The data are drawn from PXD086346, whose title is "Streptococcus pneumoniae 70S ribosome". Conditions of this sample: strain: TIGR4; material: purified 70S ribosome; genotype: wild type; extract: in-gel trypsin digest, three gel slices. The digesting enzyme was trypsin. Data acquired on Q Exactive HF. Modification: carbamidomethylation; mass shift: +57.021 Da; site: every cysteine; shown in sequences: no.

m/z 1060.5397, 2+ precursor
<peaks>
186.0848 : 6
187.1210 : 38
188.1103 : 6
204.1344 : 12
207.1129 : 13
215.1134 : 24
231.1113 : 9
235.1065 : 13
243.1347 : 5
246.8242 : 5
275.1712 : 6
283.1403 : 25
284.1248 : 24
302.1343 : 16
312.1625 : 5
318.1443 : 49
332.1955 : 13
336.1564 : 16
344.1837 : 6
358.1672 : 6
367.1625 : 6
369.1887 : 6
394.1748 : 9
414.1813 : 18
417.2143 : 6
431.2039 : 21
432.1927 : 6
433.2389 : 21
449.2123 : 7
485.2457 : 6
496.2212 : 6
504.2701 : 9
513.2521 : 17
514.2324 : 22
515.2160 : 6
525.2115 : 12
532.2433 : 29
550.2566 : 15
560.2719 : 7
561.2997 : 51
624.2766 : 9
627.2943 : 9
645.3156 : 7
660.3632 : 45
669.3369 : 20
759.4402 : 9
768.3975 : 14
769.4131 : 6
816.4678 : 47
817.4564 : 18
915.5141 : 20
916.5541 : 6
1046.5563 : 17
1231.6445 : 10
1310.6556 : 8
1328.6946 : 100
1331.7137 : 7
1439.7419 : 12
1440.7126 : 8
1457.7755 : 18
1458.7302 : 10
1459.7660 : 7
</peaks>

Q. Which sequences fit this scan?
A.
#1 DVSFTIEPGQMVGVVGATGAGK, confident

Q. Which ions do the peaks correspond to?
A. 204.13 y2; 207.11 int SF-28; 235.11 int SF; 243.13 int IE; 275.17 y3; 283.14 int PGQ; 284.12 b3-18; 302.13 b3; 318.14 int SFT-18; 332.20 y4; 336.16 int SFT; 344.18 int TIE; 414.18 int PGQM; 433.24 y5; 504.27 y6; 513.25 int PGQMV; 532.24 b5-18; 550.26 b5; 561.30 y7; 645.32 b6-18; 660.36 y8; 759.44 y9; 816.47 y10; 915.51 y11; 1046.56 y12; 1231.64 y14; 1328.69 y15; 1439.74 y16-18; 1440.71 y16-17